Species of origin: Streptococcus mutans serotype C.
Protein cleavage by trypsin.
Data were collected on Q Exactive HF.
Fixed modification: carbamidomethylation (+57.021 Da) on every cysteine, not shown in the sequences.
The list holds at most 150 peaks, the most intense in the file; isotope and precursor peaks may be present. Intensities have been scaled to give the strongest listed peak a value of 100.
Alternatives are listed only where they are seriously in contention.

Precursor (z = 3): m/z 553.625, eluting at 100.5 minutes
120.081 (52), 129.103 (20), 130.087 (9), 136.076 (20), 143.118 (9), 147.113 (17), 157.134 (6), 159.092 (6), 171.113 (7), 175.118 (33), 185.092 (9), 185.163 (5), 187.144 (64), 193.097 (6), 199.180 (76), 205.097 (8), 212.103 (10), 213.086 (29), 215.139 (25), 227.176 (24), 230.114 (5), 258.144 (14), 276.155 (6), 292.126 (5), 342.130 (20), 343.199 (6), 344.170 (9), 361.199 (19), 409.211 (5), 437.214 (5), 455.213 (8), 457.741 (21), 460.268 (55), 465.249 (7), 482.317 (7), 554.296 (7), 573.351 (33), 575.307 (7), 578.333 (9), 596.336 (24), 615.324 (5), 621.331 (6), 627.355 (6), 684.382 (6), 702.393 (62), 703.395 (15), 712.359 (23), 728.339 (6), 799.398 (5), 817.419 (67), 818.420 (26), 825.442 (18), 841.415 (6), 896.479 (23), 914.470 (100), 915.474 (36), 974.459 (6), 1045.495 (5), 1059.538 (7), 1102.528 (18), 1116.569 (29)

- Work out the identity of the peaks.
  y(1) = 175.118 | y(2) = 361.199 | y(3) = 460.268 | y(4) = 573.351 | y(5) = 702.393 | y(6) = 817.419 | y(6)(2+) = 409.211 | y(7) = 914.470 | y(7)(2+) = 457.741 | y(9) = 1102.528 | b(2) = 215.139 | y(2)-NH3 = 344.170 | y(5)-H2O = 684.382 | y(6)-H2O = 799.398 | b(7)-H2O = 596.336 | a(2) = 187.144 | internal LG-CO = 143.118 | internal LG = 171.113 | internal PD-CO = 185.092 | internal GTA-H2O = 212.103 | internal PD = 213.086 | internal GTA = 230.114 | internal PDE = 342.130 | internal LGTA = 343.199 | internal PDEI = 455.213 | immonium W = 159.092 | y(5) isotope = 703.395 | y(6) isotope = 818.420 | y(7) isotope = 915.474

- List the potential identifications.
  TLGTALGMPDEIVWR
Posterior probability: 0.99
Alternative assignments: nothing close
Likely co-fragmented peptide: LIFGIGYALHDAIEK, 3+, precursor 553.98. Ions: y(1) = 147.113 | b(2) = 227.176 | y(2) = 276.155 | y(6) = 712.359 | y(7) = 825.442 | y(8) = 896.479 | y(10) = 1116.569